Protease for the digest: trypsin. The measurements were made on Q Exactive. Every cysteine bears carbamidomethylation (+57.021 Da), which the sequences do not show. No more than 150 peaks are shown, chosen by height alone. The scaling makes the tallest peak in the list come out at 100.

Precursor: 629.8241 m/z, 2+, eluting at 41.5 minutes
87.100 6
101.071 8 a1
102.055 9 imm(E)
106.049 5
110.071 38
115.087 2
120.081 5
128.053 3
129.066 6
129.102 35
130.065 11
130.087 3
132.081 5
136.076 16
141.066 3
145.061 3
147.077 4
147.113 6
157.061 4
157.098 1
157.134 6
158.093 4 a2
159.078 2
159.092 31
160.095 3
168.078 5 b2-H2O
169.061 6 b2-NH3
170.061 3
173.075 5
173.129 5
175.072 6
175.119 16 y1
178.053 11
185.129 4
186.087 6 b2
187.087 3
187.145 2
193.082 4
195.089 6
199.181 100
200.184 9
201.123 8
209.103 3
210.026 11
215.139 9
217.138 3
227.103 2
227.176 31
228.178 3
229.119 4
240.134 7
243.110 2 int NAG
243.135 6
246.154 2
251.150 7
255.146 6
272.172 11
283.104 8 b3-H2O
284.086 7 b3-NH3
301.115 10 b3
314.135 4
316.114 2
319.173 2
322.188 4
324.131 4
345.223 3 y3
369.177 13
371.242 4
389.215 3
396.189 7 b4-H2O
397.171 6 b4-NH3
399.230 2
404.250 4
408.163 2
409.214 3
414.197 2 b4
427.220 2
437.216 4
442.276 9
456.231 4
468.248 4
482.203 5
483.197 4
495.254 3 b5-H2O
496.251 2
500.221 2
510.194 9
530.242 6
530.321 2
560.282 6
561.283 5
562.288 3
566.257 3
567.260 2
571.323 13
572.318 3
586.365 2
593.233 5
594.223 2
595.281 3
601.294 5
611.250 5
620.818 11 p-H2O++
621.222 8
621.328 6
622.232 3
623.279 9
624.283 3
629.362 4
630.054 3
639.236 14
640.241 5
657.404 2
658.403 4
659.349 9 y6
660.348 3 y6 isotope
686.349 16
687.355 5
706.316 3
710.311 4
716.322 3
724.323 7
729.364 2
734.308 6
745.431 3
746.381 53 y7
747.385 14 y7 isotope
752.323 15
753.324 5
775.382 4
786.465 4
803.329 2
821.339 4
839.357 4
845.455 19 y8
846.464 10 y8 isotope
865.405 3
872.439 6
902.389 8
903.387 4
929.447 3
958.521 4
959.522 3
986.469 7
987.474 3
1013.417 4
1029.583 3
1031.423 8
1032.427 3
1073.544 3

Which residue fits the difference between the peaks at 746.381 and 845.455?
A residue mass of 99.068, that of valine (V), matches the observed gap of 99.074.

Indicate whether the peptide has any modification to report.
The answer is no.

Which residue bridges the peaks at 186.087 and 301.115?
Observed difference: 115.028. Matching residue: aspartate (D). Residue mass: 115.027.

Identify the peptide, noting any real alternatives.
QGDLVSENAGLR
Confidence: 0.99
Probable second peptide in the scan: EKGEKDGGVGGWDEAVPR, 3+, precursor 629.31. Ions: 272.172 (y2), 371.242 (y3), 442.276 (y4), 571.323 (y5), 686.349 (y6), 929.447 (y8), 986.469 (y9)